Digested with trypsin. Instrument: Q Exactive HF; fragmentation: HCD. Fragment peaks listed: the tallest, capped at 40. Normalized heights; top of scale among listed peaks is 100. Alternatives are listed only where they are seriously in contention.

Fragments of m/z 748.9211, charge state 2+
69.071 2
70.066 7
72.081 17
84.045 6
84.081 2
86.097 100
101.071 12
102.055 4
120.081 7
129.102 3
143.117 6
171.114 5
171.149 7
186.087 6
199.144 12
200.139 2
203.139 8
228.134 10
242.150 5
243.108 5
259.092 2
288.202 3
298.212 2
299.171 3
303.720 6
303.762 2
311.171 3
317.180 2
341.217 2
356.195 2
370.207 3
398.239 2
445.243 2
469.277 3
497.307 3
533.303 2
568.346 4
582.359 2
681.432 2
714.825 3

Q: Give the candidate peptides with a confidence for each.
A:
- VVVQAAIEEIQGGLA: 99%

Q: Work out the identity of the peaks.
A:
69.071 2 n/a
70.066 7 n/a
72.081 17 Imm-V
84.045 6 Imm-E-H2O
84.081 2 n/a
86.097 100 Imm-L/I
101.071 12 Imm-Q
102.055 4 Imm-E
120.081 7 n/a
129.102 3 n/a
143.117 6 GL-CO internal
171.114 5 GL internal
171.149 7 a2
186.087 6 QG internal
199.144 12 b2
200.139 2 VQ-CO internal
203.139 8 y2
228.134 10 VQ internal
242.150 5 y3-H2O
243.108 5 QGG internal
259.092 2 EE internal
288.202 3 n/a
298.212 2 b3
299.171 3 y4-H2O
303.720 6 n/a
303.762 2 n/a
311.171 3 n/a
317.180 2 y4
341.217 2 n/a
356.195 2 IQGG internal
370.207 3 VQAA internal
398.239 2 VVQA internal
445.243 2 y5
469.277 3 n/a
497.307 3 b5
533.303 2 n/a
568.346 4 b6
582.359 2 n/a
681.432 2 b7
714.825 3 n/a

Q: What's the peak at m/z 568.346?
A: Peak at m/z 568.346, assigned b6: the first 6 residues (VVVQAA), charge 1+.

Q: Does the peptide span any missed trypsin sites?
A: No.